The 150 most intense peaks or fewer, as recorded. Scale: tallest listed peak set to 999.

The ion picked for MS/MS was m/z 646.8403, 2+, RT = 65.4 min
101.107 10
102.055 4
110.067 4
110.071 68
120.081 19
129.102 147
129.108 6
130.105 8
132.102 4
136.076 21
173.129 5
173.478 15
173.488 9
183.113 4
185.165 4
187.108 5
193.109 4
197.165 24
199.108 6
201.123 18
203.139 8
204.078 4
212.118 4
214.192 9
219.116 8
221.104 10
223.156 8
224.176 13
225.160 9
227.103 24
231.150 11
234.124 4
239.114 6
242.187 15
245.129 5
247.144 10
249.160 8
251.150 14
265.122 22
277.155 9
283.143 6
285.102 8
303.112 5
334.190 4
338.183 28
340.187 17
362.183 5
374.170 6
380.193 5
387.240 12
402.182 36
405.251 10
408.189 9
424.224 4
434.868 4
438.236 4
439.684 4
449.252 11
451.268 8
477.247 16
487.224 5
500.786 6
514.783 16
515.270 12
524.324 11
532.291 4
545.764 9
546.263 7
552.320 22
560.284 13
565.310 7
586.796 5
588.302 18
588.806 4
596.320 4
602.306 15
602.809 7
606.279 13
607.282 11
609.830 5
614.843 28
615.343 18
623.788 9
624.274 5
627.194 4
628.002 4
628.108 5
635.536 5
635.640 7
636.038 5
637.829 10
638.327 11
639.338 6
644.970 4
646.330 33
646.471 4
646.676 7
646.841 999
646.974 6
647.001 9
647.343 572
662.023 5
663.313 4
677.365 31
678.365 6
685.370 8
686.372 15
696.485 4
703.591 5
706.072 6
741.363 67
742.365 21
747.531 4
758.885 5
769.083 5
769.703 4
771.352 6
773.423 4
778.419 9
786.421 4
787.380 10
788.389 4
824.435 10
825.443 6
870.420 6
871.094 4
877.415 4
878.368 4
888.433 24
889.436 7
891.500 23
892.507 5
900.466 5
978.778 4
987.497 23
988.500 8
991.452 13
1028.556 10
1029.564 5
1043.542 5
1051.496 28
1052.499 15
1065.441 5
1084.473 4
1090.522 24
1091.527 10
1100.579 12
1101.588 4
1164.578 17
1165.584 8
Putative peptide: KLYFPELHM[+15.9949]V, probability 0.99
Formula: C62H93N13O15S | Precursor error: +2.0 ppm | Share of listed intensity explained: 74% | Cleavages seen: 8 of 9 | Species: Homo sapiens | Observed mass: 1291.666 Da
Fragment assignments: y2 (265.122), y3 (402.182), y4 (515.270), y6 (741.363), y7 (888.433), y8 (1051.496), y9 (1164.578), b2 (242.187), b3 (405.251), b4 (552.320), b6 (778.419), b7 (891.500), b8 (1028.556), b8^2 (514.783), b9^2 (588.302), y2-CH4SO (201.123), y3-CH4SO (338.183), y4-CH4SO (451.268), y6-CH4SO (677.365), y6-H2O^2 (362.183), y7-CH4SO (824.435), y7-H2O (870.420), y8-CH4SO (987.497), y9-CH4SO (1100.579), b2-H2O (224.176), b2-NH3 (225.160), b3-H2O (387.240), a1 (101.107), a2 (214.192), a4 (524.324), precursor-CH4SO^2 (614.843), precursor-NH3^2 (638.327), precursor^2 (646.841), int PEL (340.187), int FPE (374.170), int ELH (380.193), int LYF (424.224), int PELH (477.247), imm(E) (102.055), imm(H) (110.071), imm(F) (120.081), imm(Y) (136.076), b9^2 iso1 (588.806), precursor-CH4SO^2 iso1 (615.343), precursor^2 iso1 (647.343), y6-CH4SO iso1 (678.365), y6 iso1 (742.365), y7-CH4SO iso1 (825.443), y7 iso1 (889.436), b7 iso1 (892.507), y8-CH4SO iso1 (988.500), b8 iso1 (1029.564), y8 iso1 (1052.499), y9-CH4SO iso1 (1101.588), y9 iso1 (1165.584)

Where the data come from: Sampled organism(s): Homo sapiens. Recorded for this sample: run type: fraction series; strain: SK-N-MC expressing HLA-A*02:01; material: cells; health: Ewing sarcoma; treatment: interferon gamma; dose: 100 IU/mL; time: 24 h; extract: HLA class I peptides (bb7.2 immunoprecipitation); fraction: 4. Digestion enzyme: none used. MS2 spectra: HCD, acquired on Orbitrap Fusion.